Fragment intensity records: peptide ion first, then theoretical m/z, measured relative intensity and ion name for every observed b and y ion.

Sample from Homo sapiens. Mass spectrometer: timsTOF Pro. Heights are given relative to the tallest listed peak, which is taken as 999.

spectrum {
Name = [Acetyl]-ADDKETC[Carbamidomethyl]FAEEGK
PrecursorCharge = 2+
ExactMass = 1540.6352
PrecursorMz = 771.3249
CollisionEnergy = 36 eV
m/z (Th),INTENSITY,annotation
333.177,630,y3
472.204,516,b4
533.257,369,y5
601.246,566,b5
680.325,452,y6
702.294,802,b6
840.356,465,y7
862.325,999,b7
941.403,465,y8
1070.446,541,y9
1080.430,280,b9
1209.473,528,b10
}

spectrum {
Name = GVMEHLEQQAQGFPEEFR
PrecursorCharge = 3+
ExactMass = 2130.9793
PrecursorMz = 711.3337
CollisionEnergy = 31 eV
m/z (Th),INTENSITY,annotation
339.166,848,y5^2
505.241,689,y8^2
526.745,461,b9^2
554.239,543,b5
562.264,671,b10^2
604.788,497,y10^2
654.804,561,b12^2
677.325,338,y5
824.394,214,y6
881.415,488,y7
924.424,141,b8
979.441,999,b17^2
1009.474,292,y8
1080.511,438,y9
}

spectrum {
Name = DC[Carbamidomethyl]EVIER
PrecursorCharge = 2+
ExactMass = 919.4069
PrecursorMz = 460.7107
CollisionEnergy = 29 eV
m/z (Th),INTENSITY,annotation
304.162,412,y2
405.107,425,b3
417.246,291,y3
516.314,469,y4
645.357,999,y5
}

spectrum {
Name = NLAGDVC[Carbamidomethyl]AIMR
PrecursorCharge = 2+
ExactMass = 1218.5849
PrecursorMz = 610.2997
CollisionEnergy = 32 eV
m/z (Th),INTENSITY,annotation
228.134,310,b2
299.171,544,b3
306.159,490,y2
419.243,279,y3
490.281,329,y4
650.311,396,y5
749.380,963,y6
864.407,292,y7
921.428,999,y8
992.465,756,y9
1105.549,257,y10
}

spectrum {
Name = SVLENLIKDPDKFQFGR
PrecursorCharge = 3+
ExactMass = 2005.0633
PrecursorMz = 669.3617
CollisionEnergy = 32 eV
m/z (Th),INTENSITY,annotation
300.192,505,b3
497.759,647,y8^2
507.267,517,y4
555.272,868,y9^2
654.336,443,y5
656.361,290,b6
675.862,641,y11^2
782.431,261,y6
789.425,846,y13^2
853.947,999,y14^2
897.458,477,y7
910.489,460,y15^2
916.483,324,b16^2
994.510,454,y8
1012.567,307,b9
1109.537,375,y9
1237.632,340,y10
}

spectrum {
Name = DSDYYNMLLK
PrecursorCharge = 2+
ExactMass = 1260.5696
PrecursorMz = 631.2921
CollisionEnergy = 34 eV
m/z (Th),INTENSITY,annotation
504.321,999,y4
618.364,652,y5
781.428,601,y6
944.491,442,y7
1059.518,666,y8
}

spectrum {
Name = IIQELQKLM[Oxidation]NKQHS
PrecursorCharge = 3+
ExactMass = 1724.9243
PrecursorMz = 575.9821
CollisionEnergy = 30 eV
m/z (Th),INTENSITY,annotation
557.320,485,b9^2
613.305,324,y5
621.835,999,y10^2
686.356,661,y11^2
742.419,929,b12^2
750.385,676,y12^2
}

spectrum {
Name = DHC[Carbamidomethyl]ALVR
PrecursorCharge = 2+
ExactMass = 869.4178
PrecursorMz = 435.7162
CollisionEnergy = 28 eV
m/z (Th),INTENSITY,annotation
253.093,294,b2
387.271,431,y3
413.124,720,b3
458.309,441,y4
484.161,751,b4
618.339,999,y5
}

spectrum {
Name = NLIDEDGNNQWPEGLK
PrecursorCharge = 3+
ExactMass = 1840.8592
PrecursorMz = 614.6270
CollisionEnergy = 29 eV
m/z (Th),INTENSITY,annotation
228.134,437,b2
341.218,382,b3
543.314,477,y5
571.783,999,y10^2
700.315,666,b6
729.393,351,y6
757.336,153,b7
807.873,765,y14^2
}

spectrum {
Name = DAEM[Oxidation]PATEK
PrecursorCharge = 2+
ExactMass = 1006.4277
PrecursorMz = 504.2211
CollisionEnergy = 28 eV
m/z (Th),INTENSITY,annotation
316.114,999,b3
377.203,941,y3
448.240,692,y4
545.293,717,y5
692.328,448,y6
821.371,519,y7
}

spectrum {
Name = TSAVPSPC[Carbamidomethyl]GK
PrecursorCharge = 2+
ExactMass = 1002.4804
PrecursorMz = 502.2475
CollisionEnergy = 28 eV
m/z (Th),INTENSITY,annotation
260.124,828,b3
364.165,532,y3
461.218,467,y4
548.250,176,y5
645.302,999,y6
744.371,377,y7
815.408,432,y8
902.440,447,y9
}